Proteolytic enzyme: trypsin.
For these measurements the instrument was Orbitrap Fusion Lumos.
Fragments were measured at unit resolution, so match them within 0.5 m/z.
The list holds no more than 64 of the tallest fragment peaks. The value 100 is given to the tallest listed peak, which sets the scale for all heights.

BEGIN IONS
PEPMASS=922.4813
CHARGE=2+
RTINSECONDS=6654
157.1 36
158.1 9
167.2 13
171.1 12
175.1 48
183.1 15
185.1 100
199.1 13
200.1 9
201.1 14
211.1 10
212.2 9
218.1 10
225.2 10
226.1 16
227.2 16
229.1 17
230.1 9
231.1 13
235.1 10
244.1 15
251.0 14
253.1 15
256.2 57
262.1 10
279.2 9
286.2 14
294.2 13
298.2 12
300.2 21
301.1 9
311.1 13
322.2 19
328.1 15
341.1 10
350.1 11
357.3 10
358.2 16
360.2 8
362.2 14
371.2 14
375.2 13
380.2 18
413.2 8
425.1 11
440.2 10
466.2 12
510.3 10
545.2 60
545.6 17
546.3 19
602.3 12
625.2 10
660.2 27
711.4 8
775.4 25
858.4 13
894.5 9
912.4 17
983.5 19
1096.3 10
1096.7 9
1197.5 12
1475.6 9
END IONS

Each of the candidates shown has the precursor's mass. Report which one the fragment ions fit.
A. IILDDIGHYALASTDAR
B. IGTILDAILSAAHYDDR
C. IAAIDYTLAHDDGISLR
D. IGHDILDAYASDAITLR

C; IAAIDYTLAHDDGISLR. In terms of matched b and y ions, the counts are 2 for A, 2 for B, 12 for C and 4 for D.

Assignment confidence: confident
Labelled peaks: 157.1 = a2, 167.2 = b2-H2O, 175.1 = y1, 185.1 = b2, 256.2 = b3, 341.1 = a4, 358.2 = y3-NH3, 375.2 = y3, 466.2 = b5-H2O, 545.2 = y5, 660.2 = y6, 775.4 = y7, 912.4 = y8, 983.5 = y9, 1197.5 = y11, 1475.6 = y13